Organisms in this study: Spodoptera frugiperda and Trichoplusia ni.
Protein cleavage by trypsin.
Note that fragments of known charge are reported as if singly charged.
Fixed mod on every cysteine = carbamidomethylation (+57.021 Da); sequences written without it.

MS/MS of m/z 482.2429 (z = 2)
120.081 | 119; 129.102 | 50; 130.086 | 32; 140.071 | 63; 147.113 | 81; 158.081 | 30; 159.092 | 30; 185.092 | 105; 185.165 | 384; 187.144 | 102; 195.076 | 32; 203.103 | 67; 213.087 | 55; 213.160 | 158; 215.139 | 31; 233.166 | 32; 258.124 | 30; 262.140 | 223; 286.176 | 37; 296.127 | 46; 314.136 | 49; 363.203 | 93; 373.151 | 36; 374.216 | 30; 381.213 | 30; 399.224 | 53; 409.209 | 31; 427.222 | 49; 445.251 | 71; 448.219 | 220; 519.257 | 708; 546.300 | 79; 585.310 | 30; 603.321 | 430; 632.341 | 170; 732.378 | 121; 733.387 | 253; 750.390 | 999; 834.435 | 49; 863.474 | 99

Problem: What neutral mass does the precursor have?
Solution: 962.471 Da, calculated as (m/z − 1.00728) × 2.

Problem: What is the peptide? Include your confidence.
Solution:
#1 ETTIAWDK (secure, 99%)

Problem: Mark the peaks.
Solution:
129.102: y1-18
130.086: y1-17
147.113: y1
159.092: Imm-W
203.103: a2
213.087: b2-18
262.140: y2
286.176: internal TIA
314.136: b3-18
373.151: internal AWD
409.209: y7-17(2+)
427.222: b4-18
448.219: y3
519.257: y4
632.341: y5
733.387: y6
834.435: y7

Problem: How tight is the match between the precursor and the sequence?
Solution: Compared with the calculated m/z (482.2427), the error amounts to +0.3 ppm.

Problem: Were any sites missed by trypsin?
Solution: None were missed.

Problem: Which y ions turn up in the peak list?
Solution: y1, y2, y3, y4, y5, y6 and y7.

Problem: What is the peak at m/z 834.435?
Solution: The ion observed at m/z 834.435 is y7. It represents the last 7 residues (TTIAWDK), charge 1+.